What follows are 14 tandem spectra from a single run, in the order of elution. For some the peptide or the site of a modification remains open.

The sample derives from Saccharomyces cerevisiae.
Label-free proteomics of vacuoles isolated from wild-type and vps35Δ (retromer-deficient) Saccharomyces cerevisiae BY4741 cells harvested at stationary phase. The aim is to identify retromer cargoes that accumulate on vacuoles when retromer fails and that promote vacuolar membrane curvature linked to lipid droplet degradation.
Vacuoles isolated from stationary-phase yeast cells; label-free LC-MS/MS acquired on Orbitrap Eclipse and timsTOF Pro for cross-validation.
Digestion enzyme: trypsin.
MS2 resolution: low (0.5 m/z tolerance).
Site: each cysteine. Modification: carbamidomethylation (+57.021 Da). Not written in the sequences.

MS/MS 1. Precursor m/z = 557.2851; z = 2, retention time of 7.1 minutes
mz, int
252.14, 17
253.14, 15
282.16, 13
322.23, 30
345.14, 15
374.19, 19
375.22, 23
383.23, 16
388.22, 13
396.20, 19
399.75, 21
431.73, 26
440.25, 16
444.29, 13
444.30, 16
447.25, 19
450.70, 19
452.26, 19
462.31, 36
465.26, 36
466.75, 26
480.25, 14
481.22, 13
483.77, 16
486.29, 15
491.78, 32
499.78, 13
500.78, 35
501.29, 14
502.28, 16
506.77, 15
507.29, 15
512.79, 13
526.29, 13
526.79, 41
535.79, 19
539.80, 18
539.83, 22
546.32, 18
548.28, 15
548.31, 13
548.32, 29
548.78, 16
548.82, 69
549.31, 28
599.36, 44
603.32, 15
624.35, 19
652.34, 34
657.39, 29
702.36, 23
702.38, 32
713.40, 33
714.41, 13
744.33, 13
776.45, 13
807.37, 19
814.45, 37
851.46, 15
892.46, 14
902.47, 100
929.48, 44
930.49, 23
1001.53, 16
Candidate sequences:
1. LADTNHSLSR (99%)
Protein: Peroxiredoxin TSA1 (TSA1, P34760)
Observed mass: 1112.556 Da
Cleavage: one end was not made by the enzyme
Residues the ladder does not order: L8-R10
Fragment matches: b3-18 at 282.16 | y3 at 375.22 | b4-18 at 383.23 | y4-18 at 444.30 | y4 at 462.31 | y8^2 at 465.26 | y9^2 at 500.78 | precursor-18^2 at 548.32 | y5 at 599.36 | b6 at 652.34 | y6 at 713.40 | y6 iso1 at 714.41 | y7 at 814.45 | y8 at 929.48 | y8 iso1 at 930.49

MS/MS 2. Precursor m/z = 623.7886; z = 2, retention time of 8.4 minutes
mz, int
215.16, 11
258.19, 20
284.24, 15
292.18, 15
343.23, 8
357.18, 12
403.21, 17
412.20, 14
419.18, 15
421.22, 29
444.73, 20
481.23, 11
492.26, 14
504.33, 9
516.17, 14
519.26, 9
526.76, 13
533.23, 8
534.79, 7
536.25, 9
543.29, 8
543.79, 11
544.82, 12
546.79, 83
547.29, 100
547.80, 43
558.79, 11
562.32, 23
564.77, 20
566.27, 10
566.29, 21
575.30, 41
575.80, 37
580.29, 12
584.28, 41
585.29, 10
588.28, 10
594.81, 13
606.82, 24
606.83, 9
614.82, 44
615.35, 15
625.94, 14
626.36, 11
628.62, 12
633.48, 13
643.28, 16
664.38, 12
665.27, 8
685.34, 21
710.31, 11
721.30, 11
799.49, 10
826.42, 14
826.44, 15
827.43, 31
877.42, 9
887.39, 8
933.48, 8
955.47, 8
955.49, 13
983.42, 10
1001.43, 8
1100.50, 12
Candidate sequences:
1. PGHEYTSDNVK (99%)
Protein: Hydroxyacylglutathione hydrolase, cytoplasmic isozyme (GLO2, Q05584)
Observed mass: 1245.563 Da
Cleavage: one end was not made by the enzyme
Residues the ladder does not order: S7-D8
Fragment matches: b3 at 292.18 | y3-17 at 343.23 | b4-18 at 403.21 | b4 at 421.22 | y9^2 at 546.79 | y5 at 562.32 | b5-18 at 566.29 | y10^2 at 575.30 | b5 at 584.28 | b5 iso1 at 585.29 | precursor-18^2 at 614.82 | b6 at 685.34 | y7 at 826.44 | b8 at 887.39 | y8 at 955.49 | b9-18 at 983.42 | b9 at 1001.43 | b10 at 1100.50

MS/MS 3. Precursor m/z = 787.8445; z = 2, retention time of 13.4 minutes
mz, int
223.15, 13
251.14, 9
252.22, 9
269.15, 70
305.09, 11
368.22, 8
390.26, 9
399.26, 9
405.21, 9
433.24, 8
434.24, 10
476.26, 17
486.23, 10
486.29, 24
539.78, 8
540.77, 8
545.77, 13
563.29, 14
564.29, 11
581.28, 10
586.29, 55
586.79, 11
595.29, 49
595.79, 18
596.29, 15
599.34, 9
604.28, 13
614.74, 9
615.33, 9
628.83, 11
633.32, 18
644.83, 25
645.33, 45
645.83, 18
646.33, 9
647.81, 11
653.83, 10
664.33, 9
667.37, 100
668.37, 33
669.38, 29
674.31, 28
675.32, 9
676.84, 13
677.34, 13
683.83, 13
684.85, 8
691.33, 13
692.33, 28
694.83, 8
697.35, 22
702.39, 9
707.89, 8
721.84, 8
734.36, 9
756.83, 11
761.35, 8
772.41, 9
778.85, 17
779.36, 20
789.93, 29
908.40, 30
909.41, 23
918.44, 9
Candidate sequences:
1. FEQASESEPTTVSY (99%)
Protein: Superoxide dismutase [Cu-Zn] (SOD1, P00445)
Observed mass: 1573.674 Da
Cleavage: one end was not made by the enzyme
Residues the ladder does not order: F1-Q3, P9-T11, S13-Y14
Fragment matches: y2-18 at 251.14 | y2 at 269.15 | y3 at 368.22 | b3 at 405.21 | b4 at 476.26 | b5 at 563.29 | a6 at 664.33 | y6 at 667.37 | y6 iso1 at 668.37 | b6-18 at 674.31 | b6 at 692.33 | b7-18 at 761.35 | precursor-18^2 at 778.85 | b7 at 779.36 | b8 at 908.40 | b8 iso1 at 909.41

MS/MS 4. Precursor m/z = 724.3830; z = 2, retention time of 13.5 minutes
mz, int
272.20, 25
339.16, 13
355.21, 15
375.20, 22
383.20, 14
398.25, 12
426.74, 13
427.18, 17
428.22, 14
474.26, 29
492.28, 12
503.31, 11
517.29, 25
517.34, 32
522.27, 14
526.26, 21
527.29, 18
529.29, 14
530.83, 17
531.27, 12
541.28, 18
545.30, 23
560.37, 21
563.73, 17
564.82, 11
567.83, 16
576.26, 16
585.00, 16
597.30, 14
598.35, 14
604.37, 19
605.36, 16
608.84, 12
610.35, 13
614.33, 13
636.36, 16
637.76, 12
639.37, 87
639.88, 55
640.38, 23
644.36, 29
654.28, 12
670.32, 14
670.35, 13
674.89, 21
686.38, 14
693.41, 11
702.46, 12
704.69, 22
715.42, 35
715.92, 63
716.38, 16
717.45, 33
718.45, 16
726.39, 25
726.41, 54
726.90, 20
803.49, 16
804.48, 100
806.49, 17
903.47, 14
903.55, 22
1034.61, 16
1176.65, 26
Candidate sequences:
1. VATGSEVSLSVEAAK (99%)
Protein: Transketolase 1 (TKL1, P23254)
Observed mass: 1446.751 Da
Cleavage: one end was not made by the enzyme
Residues the ladder does not order: S5-E6, V11-K15
Fragment matches: b3 at 272.20 | b5-18 at 398.25 | y5 at 517.34 | b6 at 545.30 | y11^2 at 560.37 | y6 at 604.37 | y13^2 at 639.37 | b7 at 644.36 | y14^2 at 674.89 | precursor-18^2 at 715.42 | y7 at 717.45 | y7 iso1 at 718.45 | y8 at 804.48 | y9 at 903.55 | y12 at 1176.65

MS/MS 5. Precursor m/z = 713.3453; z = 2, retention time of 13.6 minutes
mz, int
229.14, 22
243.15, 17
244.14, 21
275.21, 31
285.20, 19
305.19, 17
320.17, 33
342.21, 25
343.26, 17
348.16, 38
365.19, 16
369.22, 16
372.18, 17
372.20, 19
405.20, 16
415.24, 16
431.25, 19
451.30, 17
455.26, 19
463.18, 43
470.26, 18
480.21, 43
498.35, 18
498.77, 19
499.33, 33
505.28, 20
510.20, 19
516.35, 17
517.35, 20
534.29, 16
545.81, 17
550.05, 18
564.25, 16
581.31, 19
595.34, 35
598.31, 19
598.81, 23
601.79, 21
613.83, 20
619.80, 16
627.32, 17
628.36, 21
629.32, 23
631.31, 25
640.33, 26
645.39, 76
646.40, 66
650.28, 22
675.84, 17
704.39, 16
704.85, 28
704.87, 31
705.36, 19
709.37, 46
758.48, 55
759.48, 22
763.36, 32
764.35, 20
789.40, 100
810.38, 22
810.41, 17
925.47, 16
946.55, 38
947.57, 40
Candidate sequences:
1. SNYDSTLEQLQK (99%)
Protein: Vacuolar ATPase assembly protein VMA22 (VMA22, P38784)
Observed mass: 1424.676 Da
Cleavage: one end was not made by the enzyme
Residues the ladder does not order: S1-Y3, S5-T6, Q9-L10, Q11-K12
Fragment matches: y2 at 275.21 | b3-17 at 348.16 | b3 at 365.19 | b4-17 at 463.18 | b4 at 480.21 | y4-18 at 498.35 | y4-17 at 499.33 | y4 at 516.35 | y5-17 at 628.36 | y5 at 645.39 | b6-18 at 650.28 | precursor-18^2 at 704.39 | y6 at 758.48 | y6 iso1 at 759.48 | b7-18 at 763.36 | y8 at 946.55

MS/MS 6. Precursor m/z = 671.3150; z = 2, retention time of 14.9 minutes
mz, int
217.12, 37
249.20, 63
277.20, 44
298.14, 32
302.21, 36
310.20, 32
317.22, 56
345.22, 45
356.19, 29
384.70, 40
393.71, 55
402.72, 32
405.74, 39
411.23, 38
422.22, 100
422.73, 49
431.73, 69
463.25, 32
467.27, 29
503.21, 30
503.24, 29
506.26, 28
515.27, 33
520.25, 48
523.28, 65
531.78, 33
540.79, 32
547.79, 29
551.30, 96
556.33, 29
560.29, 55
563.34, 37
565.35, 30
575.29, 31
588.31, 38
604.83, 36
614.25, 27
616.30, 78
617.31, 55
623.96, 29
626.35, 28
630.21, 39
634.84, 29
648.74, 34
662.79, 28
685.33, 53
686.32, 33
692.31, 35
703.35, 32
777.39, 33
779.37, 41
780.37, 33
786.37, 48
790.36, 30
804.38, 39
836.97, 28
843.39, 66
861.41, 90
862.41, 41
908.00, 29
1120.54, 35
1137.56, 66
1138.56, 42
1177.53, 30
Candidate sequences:
1. IYPEEM(+15.99)ISTGVS (40%)
Observed mass: 1340.615 Da
Fragment matches: a2 at 249.20 | b2 at 277.20 | b3-18 at 356.19 | b4 at 503.21 | y6 at 563.34 | b5-18 at 614.25 | b6 at 779.37 | b10 at 1137.56 | b10 iso1 at 1138.56

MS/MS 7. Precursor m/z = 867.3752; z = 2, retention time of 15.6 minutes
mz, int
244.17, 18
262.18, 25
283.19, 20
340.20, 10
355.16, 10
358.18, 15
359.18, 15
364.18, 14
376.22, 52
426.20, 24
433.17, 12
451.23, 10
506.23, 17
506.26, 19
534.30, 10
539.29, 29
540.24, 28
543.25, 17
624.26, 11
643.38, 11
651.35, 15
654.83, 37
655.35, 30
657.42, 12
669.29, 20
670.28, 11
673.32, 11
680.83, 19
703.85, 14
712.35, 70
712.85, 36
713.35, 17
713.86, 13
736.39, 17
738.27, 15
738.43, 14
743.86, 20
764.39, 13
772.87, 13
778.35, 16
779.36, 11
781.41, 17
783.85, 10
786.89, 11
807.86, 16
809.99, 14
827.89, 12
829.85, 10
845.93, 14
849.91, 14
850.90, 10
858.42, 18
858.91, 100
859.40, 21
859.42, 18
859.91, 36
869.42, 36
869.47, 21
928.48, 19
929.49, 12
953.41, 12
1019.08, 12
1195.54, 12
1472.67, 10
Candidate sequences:
1. YFDNEHFELYNDK (99%)
Protein: Vacuolar transporter chaperone complex subunit 2 (VTC2, P43585)
Observed mass: 1732.736 Da
Cleavage: one end was not made by the enzyme
Residues the ladder does not order: Y1-F2, E8-L9, D12-K13
Fragment matches: y2-18 at 244.17 | y2 at 262.18 | a2 at 283.19 | y3-18 at 358.18 | y3-17 at 359.18 | y3 at 376.22 | b3 at 426.20 | y4 at 539.29 | b4 at 540.24 | b5-18 at 651.35 | y10^2 at 654.83 | b5 at 669.29 | b5 iso1 at 670.28 | y11^2 at 712.35 | y6-17 at 764.39 | a6 at 778.35 | y6 at 781.41 | precursor-18^2 at 858.42 | y7 at 928.48 | y7 iso1 at 929.49 | b7 at 953.41 | b9 at 1195.54 | b11 at 1472.67

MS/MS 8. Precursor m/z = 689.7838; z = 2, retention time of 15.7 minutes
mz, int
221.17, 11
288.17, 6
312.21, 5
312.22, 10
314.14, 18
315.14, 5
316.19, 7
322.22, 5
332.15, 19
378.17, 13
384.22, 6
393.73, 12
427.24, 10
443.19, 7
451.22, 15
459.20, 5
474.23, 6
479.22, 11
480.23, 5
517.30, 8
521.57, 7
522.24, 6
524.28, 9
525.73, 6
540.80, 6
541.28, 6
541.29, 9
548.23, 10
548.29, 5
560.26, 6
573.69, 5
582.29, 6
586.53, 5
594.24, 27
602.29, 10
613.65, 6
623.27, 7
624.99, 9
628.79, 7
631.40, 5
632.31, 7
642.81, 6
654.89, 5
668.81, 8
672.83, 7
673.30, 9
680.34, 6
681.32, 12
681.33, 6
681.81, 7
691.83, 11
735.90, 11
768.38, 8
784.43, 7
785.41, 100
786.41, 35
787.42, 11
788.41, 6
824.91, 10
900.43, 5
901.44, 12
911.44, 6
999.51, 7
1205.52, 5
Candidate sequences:
1. DTDFDPFNDHR (99%)
Protein: Coronin-like protein (CRN1, Q06440)
Observed mass: 1377.553 Da
Cleavage: one end was not made by the enzyme
Residues the ladder does not order: T2-D3, P6-F7, H10-R11
Fragment matches: y2 at 312.22 | b3-18 at 314.14 | b3 at 332.15 | y3 at 427.24 | a4 at 451.22 | b4 at 479.22 | y4-17 or y8^2 at 524.28 | y4 at 541.29 | b5 at 594.24 | y10^2 at 632.31 | b6-18 at 673.30 | y6-17 at 768.38 | y6 at 785.41 | y6 iso1 at 786.41 | y7 at 900.43

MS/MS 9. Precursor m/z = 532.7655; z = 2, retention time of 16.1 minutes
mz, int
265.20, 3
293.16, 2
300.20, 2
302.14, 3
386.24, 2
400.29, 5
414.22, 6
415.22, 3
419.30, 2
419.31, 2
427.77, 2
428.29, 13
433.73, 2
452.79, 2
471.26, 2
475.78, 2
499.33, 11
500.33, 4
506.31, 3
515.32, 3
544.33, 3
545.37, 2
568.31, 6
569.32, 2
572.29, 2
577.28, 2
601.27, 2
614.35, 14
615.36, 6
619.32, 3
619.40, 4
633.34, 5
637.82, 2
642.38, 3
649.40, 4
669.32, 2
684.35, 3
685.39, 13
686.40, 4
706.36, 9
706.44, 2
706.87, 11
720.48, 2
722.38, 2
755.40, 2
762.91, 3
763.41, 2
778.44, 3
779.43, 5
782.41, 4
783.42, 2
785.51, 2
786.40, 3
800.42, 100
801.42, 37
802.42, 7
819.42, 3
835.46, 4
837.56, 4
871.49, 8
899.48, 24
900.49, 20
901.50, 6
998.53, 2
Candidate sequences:
1. KADIADADVF (99%)
Protein: Protein disulfide-isomerase (PDI1, P17967)
Observed mass: 1063.516 Da
Cleavage: one end was not made by the enzyme
Residues the ladder does not order: K1-I4
Fragment matches: y2 at 265.20 | a4 at 400.29 | b4 at 428.29 | b5 at 499.33 | b5 iso1 at 500.33 | b6 at 614.35 | b6 iso1 at 615.36 | y6-18 at 619.40 | b7 at 685.39 | b7 iso1 at 686.40 | b8-18 at 782.41 | b8 at 800.42 | b8 iso1 at 801.42 | a9 at 871.49 | b9 at 899.48

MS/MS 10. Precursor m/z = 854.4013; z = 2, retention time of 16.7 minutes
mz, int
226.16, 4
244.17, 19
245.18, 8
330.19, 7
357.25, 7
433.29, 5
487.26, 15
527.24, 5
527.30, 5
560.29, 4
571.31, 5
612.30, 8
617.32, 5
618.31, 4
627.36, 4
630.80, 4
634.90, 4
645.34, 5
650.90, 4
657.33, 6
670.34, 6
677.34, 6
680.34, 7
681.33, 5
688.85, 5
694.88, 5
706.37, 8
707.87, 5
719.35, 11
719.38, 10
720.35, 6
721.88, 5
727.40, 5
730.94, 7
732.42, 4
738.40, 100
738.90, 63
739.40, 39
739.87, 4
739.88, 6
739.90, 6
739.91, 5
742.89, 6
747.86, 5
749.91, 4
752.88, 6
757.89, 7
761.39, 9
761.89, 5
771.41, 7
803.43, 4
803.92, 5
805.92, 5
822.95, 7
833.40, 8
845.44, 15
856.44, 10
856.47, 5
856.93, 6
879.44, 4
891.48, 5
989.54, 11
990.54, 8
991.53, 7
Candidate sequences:
1. TMPIEM(+15.99)PDKYELGPA (98%)
Protein: Endopolyphosphatase (PPN1, Q04119)
Observed mass: 1706.788 Da
Cleavage: one end was not made by the enzyme
Residues the ladder does not order: T1-M2, I4-M6, P7-E11, P14-A15
Fragment matches: y3-18 at 226.16 | y3 at 244.17 | b3 at 330.19 | y4 at 357.25 | b6 at 719.35 | y13^2 at 738.40 | b13^2 at 761.39 | precursor-18^2 at 845.44 | y9 at 989.54 | y9 iso1 at 990.54

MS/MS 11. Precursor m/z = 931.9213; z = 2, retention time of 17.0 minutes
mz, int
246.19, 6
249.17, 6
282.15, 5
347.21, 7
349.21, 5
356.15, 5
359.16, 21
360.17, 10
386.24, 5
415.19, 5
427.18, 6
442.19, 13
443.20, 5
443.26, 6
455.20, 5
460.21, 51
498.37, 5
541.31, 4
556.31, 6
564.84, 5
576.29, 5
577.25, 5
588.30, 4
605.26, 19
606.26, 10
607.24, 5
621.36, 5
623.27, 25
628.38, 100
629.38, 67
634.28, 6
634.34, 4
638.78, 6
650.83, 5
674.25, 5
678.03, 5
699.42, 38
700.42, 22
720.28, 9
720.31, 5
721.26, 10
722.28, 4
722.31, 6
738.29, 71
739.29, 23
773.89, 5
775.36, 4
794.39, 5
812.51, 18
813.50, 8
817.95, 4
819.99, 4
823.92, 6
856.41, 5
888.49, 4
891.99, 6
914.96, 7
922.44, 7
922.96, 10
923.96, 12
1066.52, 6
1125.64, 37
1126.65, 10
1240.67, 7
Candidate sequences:
1. NDETYDPDTLAPALDGR (98%)
Protein: Vacuolar amino acid transporter 1 (AVT1, P47082)
Observed mass: 1861.828 Da
Cleavage: one end was not made by the enzyme
Residues the ladder does not order: N1-E3, T4-Y5, P7-T9, P12-L14, D15-R17
Fragment matches: y3 at 347.21 | b3 at 359.16 | b4-18 at 442.19 | b4 or y4 at 460.21 | b5-18 at 605.26 | b5 at 623.27 | y6 at 628.38 | y7 at 699.42 | y7 iso1 at 700.42 | b6-18 at 720.28 | b6-17 at 721.26 | b6-17 iso1 at 722.28 | b6 at 738.29 | b6 iso1 at 739.29 | y8 at 812.51 | y8 iso1 at 813.50 | precursor-18^2 at 922.96 | y11 at 1125.64 | y11 iso1 at 1126.65 | y12 at 1240.67

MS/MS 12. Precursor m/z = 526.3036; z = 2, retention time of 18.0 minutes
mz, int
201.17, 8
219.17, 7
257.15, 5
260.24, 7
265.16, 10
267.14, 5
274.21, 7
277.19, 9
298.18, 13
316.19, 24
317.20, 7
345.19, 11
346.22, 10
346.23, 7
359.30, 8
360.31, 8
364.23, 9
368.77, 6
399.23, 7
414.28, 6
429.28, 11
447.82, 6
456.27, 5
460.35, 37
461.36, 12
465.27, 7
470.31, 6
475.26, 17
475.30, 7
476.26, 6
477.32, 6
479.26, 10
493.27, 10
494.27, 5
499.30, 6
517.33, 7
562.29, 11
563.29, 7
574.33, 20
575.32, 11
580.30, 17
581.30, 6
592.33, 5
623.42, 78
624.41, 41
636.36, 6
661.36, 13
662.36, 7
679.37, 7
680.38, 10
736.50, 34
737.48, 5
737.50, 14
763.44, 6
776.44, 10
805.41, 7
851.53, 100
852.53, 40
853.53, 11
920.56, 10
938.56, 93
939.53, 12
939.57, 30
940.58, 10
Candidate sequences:
1. LSDLYTVLK (99%)
Protein: V-type proton ATPase subunit a, vacuolar isoform (VPH1, P32563)
Observed mass: 1050.593 Da
Cleavage: one end was not made by the enzyme
Residues the ladder does not order: L8-K9
Fragment matches: b2 at 201.17 | y2 at 260.24 | b3-18 at 298.18 | b3 at 316.19 | y3 at 359.30 | y6^2 at 368.77 | b4 at 429.28 | y4 at 460.35 | y4 iso1 at 461.36 | precursor-18^2 at 517.33 | b5-18 at 574.33 | b5 at 592.33 | y5 at 623.42 | y5 iso1 at 624.41 | y6 at 736.50 | y6 iso1 at 737.48 | y7 at 851.53 | y7 iso1 at 852.53 | y8-18 at 920.56 | y8 at 938.56 | y8 iso1 at 939.53

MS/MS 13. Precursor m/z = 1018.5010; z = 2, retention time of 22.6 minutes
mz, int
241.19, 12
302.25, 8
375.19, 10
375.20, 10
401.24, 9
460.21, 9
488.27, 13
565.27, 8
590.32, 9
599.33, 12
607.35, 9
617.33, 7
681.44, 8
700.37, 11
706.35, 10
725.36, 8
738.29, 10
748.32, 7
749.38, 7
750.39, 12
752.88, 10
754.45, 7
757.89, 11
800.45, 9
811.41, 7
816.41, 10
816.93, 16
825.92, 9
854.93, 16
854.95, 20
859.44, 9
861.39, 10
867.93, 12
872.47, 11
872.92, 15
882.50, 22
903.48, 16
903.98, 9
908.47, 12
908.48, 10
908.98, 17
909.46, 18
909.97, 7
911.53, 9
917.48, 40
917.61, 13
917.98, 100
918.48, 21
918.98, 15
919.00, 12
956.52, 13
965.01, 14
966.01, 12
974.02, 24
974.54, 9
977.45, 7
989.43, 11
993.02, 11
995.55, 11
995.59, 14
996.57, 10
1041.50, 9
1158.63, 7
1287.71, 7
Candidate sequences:
1. LATDSFNEYIQSHDLVLA (99%)
Protein: Protein disulfide-isomerase (PDI1, P17967)
Observed mass: 2034.987 Da
Cleavage: one end was not made by the enzyme
Residues the ladder does not order: L1-D4, F6-N7, S12-D14, V16-A18
Fragment matches: y3 at 302.25 | b4 at 401.24 | a5 at 460.21 | b5 at 488.27 | a6 at 607.35 | b6-18 at 617.33 | b7 at 749.38 | y7 at 754.45 | b14^2 at 811.41 | b8-17 at 861.39 | y8 at 882.50 | b16^2 or y16-18^2 at 917.48 | y9-18 at 977.45 | y9 at 995.59 | y9 iso1 at 996.57 | b9 at 1041.50 | y10 at 1158.63 | y11 at 1287.71

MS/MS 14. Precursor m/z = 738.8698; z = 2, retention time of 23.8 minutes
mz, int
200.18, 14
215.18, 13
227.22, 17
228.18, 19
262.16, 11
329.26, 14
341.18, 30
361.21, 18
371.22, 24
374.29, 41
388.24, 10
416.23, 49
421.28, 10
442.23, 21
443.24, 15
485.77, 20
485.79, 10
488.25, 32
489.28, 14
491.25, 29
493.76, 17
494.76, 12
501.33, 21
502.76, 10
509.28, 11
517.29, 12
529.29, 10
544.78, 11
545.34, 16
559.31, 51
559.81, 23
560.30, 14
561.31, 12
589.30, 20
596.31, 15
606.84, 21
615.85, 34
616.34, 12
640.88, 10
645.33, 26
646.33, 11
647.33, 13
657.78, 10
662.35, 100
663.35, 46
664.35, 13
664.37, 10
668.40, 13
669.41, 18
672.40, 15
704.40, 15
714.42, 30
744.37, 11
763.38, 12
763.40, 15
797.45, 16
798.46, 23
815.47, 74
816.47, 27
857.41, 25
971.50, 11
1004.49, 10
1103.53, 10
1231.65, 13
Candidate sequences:
1. LIFPENTPGFNID (80%)
Observed mass: 1475.725 Da
Fragment matches: b2 at 227.22 | y3 at 361.21 | b3 at 374.29 | y4-17 at 491.25 | y6-17 at 645.33 | y6-17 iso1 at 646.33 | y6 at 662.35 | y6 iso1 at 663.35 | b6 at 714.42 | y7 at 763.40 | b7-18 at 797.45 | b7-17 at 798.46 | b7 at 815.47 | b7 iso1 at 816.47 | y10 at 1103.53